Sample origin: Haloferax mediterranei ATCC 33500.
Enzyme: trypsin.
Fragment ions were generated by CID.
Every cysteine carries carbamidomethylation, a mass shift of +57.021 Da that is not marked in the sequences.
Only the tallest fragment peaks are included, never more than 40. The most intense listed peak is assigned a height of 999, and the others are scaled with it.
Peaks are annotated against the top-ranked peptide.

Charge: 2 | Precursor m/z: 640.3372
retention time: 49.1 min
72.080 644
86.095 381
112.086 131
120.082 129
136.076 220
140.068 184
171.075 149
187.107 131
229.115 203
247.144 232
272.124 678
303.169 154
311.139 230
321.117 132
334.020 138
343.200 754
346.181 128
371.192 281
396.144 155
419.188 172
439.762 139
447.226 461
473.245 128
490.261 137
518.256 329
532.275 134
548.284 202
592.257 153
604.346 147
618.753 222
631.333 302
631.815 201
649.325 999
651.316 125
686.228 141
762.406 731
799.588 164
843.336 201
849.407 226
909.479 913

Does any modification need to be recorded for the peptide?
None to report.

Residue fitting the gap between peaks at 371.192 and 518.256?
The two peaks differ by 147.064; this matches phenylalanine (F), residue mass 147.068.

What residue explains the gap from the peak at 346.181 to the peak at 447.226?
The gap is 101.045, which matches threonine (T), residue mass 101.048.

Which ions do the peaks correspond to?
V immonium 72.080, L/I immonium 86.095, R-NH3 immonium 112.086, F immonium 120.082, VF internal 247.144, b3 272.124, y3 346.181, b4 371.192, GDVF internal 419.188, y4 447.226, a5 490.261, b5 518.256, y5 548.284, b6 631.333, prec-NH3^2 631.815, y6 649.325, y7 762.406, y8 909.479

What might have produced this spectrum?
VGDVFITTTGNR
Assignment confidence: 99%
Lower-ranked matches: none close